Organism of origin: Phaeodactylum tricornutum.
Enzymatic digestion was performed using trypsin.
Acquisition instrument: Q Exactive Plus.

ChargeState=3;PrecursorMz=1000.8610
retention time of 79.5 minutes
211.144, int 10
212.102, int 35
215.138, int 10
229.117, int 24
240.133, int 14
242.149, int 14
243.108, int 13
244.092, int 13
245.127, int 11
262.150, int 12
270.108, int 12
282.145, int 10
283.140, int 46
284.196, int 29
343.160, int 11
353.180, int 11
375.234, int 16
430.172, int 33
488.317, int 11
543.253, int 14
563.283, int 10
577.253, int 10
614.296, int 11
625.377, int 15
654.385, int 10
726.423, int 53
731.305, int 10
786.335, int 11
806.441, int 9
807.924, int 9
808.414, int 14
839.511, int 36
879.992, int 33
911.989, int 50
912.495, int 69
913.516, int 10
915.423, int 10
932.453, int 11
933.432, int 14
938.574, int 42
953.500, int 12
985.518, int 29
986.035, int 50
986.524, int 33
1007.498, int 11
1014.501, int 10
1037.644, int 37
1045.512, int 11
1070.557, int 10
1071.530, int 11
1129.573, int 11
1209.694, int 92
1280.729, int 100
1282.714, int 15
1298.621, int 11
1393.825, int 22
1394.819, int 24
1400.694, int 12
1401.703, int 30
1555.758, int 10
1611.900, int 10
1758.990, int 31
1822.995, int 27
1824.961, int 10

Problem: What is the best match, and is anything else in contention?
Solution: {"IAVENYGNAVFPNAM(ox)IAGDVVITHLLSR": 0.99}

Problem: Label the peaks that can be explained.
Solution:
- internal PN, 212.10
- internal IT, 215.14
- internal VE, 229.12
- internal IAG, 242.15
- internal GNA, 243.11
- internal EN, 244.09
- y2-17, 245.13
- y2, 262.15
- internal PNA, 283.14
- b3, 284.20
- internal VEN, 343.16
- y3, 375.23
- internal PNAM(ox), 430.17
- y4, 488.32
- internal PNAM(ox)IA, 614.30
- y5, 625.38
- y6, 726.42
- y15^2, 806.44
- y7, 839.51
- y17-64^2, 879.99
- y17^2, 911.99
- y17^2+i, 912.50
- b9-17, 915.42
- b9, 932.45
- y8, 938.57
- y18^2, 985.52
- b10-17, 1014.50
- y9, 1037.64
- y11, 1209.69
- y12, 1280.73
- y13, 1393.83
- y13+i, 1394.82
- y15, 1611.90
- y17-64, 1758.99
- y17, 1823.00

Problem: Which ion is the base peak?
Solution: m/z 1280.729 is due to y12, that is, the last 12 residues (AGDVVITHLLSR), charge 1+.

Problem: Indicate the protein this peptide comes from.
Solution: Phosphoadenosine phosphosulphate reductase domain-containing protein (PHATR_25956, B5Y5U1), residues 74 to 101.